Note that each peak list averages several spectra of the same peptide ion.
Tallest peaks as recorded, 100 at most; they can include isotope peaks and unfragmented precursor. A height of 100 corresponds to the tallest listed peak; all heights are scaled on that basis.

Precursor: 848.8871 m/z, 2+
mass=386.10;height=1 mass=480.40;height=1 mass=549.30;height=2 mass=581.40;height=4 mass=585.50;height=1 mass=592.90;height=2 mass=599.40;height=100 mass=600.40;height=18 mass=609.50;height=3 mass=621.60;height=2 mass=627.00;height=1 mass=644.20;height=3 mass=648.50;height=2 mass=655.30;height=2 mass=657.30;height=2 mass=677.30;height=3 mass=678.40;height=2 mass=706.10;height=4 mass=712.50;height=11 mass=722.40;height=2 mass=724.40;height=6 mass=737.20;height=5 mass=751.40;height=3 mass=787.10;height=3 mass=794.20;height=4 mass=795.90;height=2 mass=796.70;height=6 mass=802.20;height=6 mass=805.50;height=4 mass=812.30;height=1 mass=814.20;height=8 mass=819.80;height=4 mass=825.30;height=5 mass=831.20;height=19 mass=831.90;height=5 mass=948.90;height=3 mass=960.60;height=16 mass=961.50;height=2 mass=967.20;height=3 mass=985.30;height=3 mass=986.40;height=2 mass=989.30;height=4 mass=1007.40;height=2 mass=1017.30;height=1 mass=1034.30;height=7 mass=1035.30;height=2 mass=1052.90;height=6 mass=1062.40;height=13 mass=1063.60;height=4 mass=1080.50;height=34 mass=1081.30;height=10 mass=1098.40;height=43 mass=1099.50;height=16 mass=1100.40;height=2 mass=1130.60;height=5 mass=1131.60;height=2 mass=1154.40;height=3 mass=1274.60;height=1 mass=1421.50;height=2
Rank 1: M(+15.99)C(+57.02)DGSGITFLPPETR
ID confidence: 99%
Mods: oxidation on M1 and carbamidomethylation on C2; Chemical formula: C71H113N19O25S2; Bond coverage: 5 of 14; Protein match: ATP-binding cassette transporter abc4 (abc4, Q9P7V2); Location: 1450-1464; Protein's organism: Schizosaccharomyces pombe
Peak annotations: y5 at 599.40, y6 at 712.50, y8 at 960.60, y10 at 1130.60, y11^2+ at 609.50, b7 at 737.20, b9 at 985.30, b10 at 1098.40, y5-H2O at 581.40, b10-H2O at 1080.50, y5 isotope at 600.40, y8 isotope at 961.50, b9 isotope at 986.40, b10-H2O isotope at 1081.30, b10 isotope at 1099.50, y10 isotope at 1131.60

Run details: Source organism: Schizosaccharomyces pombe. Fragmentation: CID. Fragment tolerance: 0.5 m/z.